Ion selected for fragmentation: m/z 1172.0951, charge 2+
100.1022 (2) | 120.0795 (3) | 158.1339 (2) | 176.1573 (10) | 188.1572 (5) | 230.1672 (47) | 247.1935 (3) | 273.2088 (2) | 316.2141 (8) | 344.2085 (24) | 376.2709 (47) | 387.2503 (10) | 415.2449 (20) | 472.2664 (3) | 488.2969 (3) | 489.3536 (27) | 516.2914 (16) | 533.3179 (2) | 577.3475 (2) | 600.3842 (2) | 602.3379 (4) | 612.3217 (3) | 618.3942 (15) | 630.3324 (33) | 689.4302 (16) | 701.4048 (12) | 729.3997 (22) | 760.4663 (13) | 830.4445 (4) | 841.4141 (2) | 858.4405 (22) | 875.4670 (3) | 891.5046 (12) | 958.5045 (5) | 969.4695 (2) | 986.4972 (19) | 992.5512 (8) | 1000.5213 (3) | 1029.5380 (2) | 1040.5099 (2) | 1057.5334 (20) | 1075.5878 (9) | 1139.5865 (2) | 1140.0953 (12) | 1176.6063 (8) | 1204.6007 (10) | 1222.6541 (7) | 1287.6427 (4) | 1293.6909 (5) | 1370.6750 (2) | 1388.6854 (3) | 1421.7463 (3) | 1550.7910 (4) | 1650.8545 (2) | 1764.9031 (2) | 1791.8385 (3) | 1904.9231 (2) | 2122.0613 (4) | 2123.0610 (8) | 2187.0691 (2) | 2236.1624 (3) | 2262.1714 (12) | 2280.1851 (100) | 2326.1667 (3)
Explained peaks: 376.2709 = y1, 489.3536 = y2, 618.3942 = y3, 689.4302 = y4, 760.4663 = y5, 891.5046 = y6, 992.5512 = y7, 1139.5865 = y8, 344.2085 = b1, 415.2449 = b2, 516.2914 = b3, 630.3324 = b4, 729.3997 = b5, 858.4405 = b6, 986.4972 = b7, 1057.5334 = b8, 1204.6007 = b9, 600.3842 = y3-H2O, 1075.5878 = y8-CH4SO, 1222.6541 = y9-CH4SO, 1293.6909 = y10-CH4SO, 1421.7463 = y11-CH4SO, 1550.7910 = y12-CH4SO, 612.3217 = b4-H2O, 841.4141 = b6-NH3, 969.4695 = b7-NH3, 1040.5099 = b8-NH3, 1287.6427 = b10-CH4SO, 1388.6854 = b11-CH4SO, 316.2141 = a1, 387.2503 = a2, 488.2969 = a3, 602.3379 = a4, 701.4048 = a5, 830.4445 = a6, 958.5045 = a7, 1029.5380 = a8, 1176.6063 = a9, 1140.0953 = precursor-CH4SO²⁺, 120.0795 = immonium F, 230.1672 = intact tag
Top hit: (tmt)-NATNVEQAFM(ox)TMAAEIK(tmt) - 90%
Intensity explained: 73% | Cleavages seen: 16 of 16 | Protein: Ras-related protein Rab-1A (NEMVEDRAFT_v1g167582, A7S806) | Protein's organism: Nematostella vectensis | Measured neutral mass: 2342.176 Da | Order not fixed by the main ion series: none

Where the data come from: The sample originates from Nematostella vectensis. Experimental condition: material: decellularized mesoglea (extracellular matrix). Protease used: trypsin. Instrument = Q Exactive.